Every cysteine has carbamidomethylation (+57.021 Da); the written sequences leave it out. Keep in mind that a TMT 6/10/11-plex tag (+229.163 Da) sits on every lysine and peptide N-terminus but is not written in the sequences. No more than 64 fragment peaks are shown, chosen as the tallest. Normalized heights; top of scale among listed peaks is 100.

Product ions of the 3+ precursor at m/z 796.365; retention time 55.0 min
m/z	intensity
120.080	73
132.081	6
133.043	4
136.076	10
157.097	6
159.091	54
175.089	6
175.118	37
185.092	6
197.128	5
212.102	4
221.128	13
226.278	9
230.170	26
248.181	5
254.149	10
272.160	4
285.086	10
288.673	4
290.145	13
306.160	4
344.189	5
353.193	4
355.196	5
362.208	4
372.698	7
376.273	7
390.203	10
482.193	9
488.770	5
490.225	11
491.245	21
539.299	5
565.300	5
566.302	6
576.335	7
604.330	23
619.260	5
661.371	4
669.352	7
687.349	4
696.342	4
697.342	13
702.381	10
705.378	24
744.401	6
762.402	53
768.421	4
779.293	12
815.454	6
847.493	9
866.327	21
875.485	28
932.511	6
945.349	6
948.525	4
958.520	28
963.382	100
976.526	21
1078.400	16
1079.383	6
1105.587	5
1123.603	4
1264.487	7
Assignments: 963.382 [y8], 120.080 [immonium F], 159.091 [immonium W], 762.402 [b5], 175.118 [y1], 958.520 [b7-18], 875.485 [b6], 230.170 [tag ion], 705.378 [b4], 604.330 [b3], 491.245 [b2], 866.327 [y7], 976.526 [b7], 1078.400 [y9], 290.145 [y2], 779.293 [y6], 490.225 [y4], 390.203 [b1], 254.149 [int(ITG-18)], 847.493 [a6], 482.193 [y8^2], 1264.487 [y10], 576.335 [a3], 157.097 [int(PS-28)], 185.092 [int(PS)], 619.260 [y5], 1105.587 [b8-18], 272.160 [int(ITG)], 1123.603 [b8], 133.043 [immonium C(cam)], 362.208 [a1]
Likeliest peptide: CTITGLTFWDPSCEAEDR (high, 99%)
Modified residues: only the fixed ones
Chemical formula: C99[13C]4H156N25[15N]O35S2
Matched intensity: 76%
Bond coverage: 16 of 17
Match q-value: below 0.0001
Measured neutral mass: 2386.073 Da

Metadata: The origin of the sample is Homo sapiens. The peptides result from digestion with trypsin. Instrument: Orbitrap Fusion (fragmentation by HCD).